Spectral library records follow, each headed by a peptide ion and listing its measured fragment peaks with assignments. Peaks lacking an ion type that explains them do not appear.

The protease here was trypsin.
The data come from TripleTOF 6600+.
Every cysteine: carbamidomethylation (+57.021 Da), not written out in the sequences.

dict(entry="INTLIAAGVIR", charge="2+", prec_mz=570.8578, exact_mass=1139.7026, msms=[(175.1191,10.9,"y1"),(187.1455,5.4,"internal TL-CO"),(211.1067,10.9,"b2-NH3"),(215.1390,5.4,"internal TL"),(216.0969,10.9,"internal NT"),(228.1344,18.1,"b2"),(288.2077,5.4,"y2"),(311.1738,8.2,"b3-H2O"),(329.1842,29.9,"b3"),(414.2743,5.4,"a4"),(424.2488,8.2,"b4-H2O"),(425.2310,5.4,"b4-NH3"),(442.2708,13.6,"b4"),(448.2958,19.0,"y9-H2O(2+)"),(515.3295,30.0,"y5"),(537.3420,10.9,"b5-H2O"),(555.3470,19.1,"b5"),(561.8524,27.2,"precursor-H2O(2+)"),(586.3661,91.9,"y6"),(626.3814,5.4,"b6"),(699.4533,100.0,"y7"),(812.5413,41.5,"y8"),(913.5878,65.0,"y9"),(1027.6240,27.2,"y10")])
Estimated probability: 99%

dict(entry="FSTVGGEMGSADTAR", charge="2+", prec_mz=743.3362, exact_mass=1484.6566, msms=[(120.0835,14.3,"immonium F"),(216.0988,8.6,"internal GSA"),(318.1449,34.4,"b3-H2O"),(336.1612,14.3,"b3"),(462.2320,11.5,"y4"),(533.2700,8.6,"y5"),(626.2790,5.7,"y13(2+)"),(677.3249,46.0,"y7"),(734.3361,20.0,"precursor-H2O(2+)"),(808.3640,14.5,"y8"),(937.3964,8.6,"y9"),(994.4161,31.5,"y10"),(1051.4509,100.0,"y11"),(1150.5078,19.3,"y12"),(1251.5450,5.7,"y13"),(1338.5905,8.6,"y14")])
Estimated probability: 99%

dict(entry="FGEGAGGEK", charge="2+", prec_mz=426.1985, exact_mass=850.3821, msms=[(120.0802,44.7,"immonium F"),(177.1020,4.6,"a2"),(205.0970,16.7,"b2"),(334.1419,7.6,"b3"),(390.2033,7.7,"y4"),(391.1636,3.0,"b4"),(417.1986,13.6,"precursor-H2O(2+)"),(417.6942,4.6,"precursor-NH3(2+)"),(461.2418,4.6,"y5"),(518.2601,21.2,"y6"),(629.2855,3.0,"y7-H2O"),(647.2960,30.6,"y7"),(686.3102,5.0,"y8-H2O"),(704.3152,59.1,"y8"),(705.2743,3.0,"b8"),(851.3895,100.0,"precursor")])
Estimated probability: 99%